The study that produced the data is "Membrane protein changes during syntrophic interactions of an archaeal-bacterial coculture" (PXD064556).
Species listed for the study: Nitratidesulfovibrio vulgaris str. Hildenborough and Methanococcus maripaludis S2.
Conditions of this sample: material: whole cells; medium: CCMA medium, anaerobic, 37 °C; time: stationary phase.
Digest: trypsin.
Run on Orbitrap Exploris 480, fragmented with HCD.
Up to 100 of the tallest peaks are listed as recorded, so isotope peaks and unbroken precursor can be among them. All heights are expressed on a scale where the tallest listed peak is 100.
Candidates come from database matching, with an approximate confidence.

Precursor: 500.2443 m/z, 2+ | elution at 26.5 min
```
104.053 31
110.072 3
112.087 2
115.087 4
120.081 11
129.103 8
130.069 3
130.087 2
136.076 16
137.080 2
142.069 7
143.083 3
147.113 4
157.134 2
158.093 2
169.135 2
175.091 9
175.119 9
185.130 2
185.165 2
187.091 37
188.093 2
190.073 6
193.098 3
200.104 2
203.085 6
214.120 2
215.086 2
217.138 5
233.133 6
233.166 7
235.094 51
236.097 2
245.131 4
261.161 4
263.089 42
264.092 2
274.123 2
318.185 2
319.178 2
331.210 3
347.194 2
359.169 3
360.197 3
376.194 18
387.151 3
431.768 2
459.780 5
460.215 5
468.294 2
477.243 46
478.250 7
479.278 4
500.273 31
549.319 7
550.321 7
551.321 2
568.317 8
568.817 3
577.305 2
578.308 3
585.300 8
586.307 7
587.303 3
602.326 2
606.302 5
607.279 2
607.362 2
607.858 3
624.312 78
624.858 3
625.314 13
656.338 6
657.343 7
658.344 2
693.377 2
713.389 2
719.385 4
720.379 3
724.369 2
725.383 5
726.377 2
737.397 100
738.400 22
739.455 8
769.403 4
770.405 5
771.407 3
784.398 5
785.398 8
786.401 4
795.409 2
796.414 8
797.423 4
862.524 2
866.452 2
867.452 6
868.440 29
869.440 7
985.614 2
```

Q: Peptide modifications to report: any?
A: No, there is none to report.

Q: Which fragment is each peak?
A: 175.119 -> y1 +R | 376.194 -> y4 +GGS | 477.243 -> y5 +T | 624.312 -> y6 +F | 737.397 -> y7 +L | 868.440 -> y8 +M | 263.089 -> b2 +MM | 158.093 -> y1-NH3 | 359.169 -> y4-NH3 | 460.215 -> y5-NH3 | 606.302 -> y6-H2O | 719.385 -> y7-H2O | 360.197 -> y7-H2O++ | 235.094 -> a2 | 217.138 -> int. ML-CO | 233.166 -> int. LF-CO | 245.131 -> int. ML | 261.161 -> int. LF | 104.053 -> imm(M) | 112.087 -> imm(R-NH3) | 120.081 -> imm(F) | 236.097 -> a2 isotope | 264.092 -> b2 isotope | 478.250 -> y5 isotope | 625.314 -> y6 isotope | 738.400 -> y7 isotope | 869.440 -> y8 isotope

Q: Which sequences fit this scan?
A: MMLFTGGSR
Match probability: 0.99
Another precursor seems to contribute: RAELDAAGYAFGVR (3+, m/z 499.26): 331.210 -> y3 | 549.319 -> y5 | 585.300 -> b5 | 656.338 -> b6 | 769.403 -> y7 | 784.398 -> b8